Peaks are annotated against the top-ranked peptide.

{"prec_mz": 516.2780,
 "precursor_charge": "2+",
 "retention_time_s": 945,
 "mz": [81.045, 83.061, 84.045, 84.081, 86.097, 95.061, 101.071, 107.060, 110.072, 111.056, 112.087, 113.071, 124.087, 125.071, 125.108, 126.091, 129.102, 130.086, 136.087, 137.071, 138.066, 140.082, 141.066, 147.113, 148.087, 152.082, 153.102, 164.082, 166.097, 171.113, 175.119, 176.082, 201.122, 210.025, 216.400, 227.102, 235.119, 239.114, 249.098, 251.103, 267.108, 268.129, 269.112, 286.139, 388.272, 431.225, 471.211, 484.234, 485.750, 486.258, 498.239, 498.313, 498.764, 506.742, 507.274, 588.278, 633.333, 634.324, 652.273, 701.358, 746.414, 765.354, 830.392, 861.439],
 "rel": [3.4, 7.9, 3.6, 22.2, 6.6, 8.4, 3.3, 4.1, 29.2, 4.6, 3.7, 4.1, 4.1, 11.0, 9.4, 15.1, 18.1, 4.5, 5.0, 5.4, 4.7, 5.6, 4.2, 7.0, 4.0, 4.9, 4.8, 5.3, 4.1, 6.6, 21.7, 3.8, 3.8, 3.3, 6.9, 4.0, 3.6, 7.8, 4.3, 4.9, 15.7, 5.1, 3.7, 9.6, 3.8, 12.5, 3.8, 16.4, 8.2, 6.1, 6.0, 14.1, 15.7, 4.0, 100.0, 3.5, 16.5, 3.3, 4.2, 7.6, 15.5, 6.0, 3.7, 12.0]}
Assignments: 507.274 (p-H2O^2+), 84.081 (imm. K-NH3), 175.119 (y1), 633.333 (y5), 746.414 (y6), 431.225 (y7^2+), 861.439 (y7), 286.139 (b2), 171.113 (b1), 86.097 (imm. L/I), 486.258 (b4), 268.129 (b2-H2O), 269.112 (b2-NH3), 112.087 (imm. R-NH3), 84.045 (imm. E-H2O), 235.119 (b4-NH3^2+)
Candidate sequences:
1. [Acetyl]-KDISENKR - 90%
Theoretical neutral mass: 1030.5407 Da
Intensity explained: 42%
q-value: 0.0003
Protein's organism: Mus musculus
Precursor neutral mass: 1030.541 Da

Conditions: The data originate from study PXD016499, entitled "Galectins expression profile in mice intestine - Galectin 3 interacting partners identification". Material from Mus musculus was analysed. Sample conditions: strain: C57BL/6; material: jejunum enterocytes. Proteolysis: trypsin. Peptide fragmentation: HCD.